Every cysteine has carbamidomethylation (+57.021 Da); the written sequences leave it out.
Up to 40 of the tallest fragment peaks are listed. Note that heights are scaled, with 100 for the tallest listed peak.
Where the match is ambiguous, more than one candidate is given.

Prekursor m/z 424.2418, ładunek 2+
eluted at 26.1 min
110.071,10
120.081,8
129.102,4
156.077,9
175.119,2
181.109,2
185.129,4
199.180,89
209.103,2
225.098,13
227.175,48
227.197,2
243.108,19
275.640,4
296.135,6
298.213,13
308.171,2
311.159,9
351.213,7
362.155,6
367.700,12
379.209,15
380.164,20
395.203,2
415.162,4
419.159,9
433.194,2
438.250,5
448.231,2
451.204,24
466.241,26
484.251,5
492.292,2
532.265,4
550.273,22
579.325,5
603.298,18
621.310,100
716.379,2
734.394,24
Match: ILAVAHSH, probability 99%
Modified residues: none | Calculated mass: 846.4712 Da | Bonds covered: 7 of 7 | Species: Homo sapiens | Residues the ladder does not order: none
Fragment assignments: imm H = 110.071, y1 = 156.077, int. AH-CO = 181.109, int. LA = 185.129, a2 = 199.180, int. AH = 209.103, y2-H2O = 225.098, b2 = 227.175, y2 = 243.108, y5^2 = 275.640, int. AHS = 296.135, b3 = 298.213, int. VAH = 308.171, y6^2 = 311.159, y3-H2O = 362.155, y7^2 = 367.700, int. AVAH = 379.209, y3 = 380.164, int. VAHS = 395.203, y4-H2O = 433.194, y4 = 451.204, y5-H2O = 532.265, y5 = 550.273, y6-H2O = 603.298, y6 = 621.310, y7-H2O = 716.379, y7 = 734.394

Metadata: The origin of the sample is Homo sapiens. Fragmentation mode: HCD.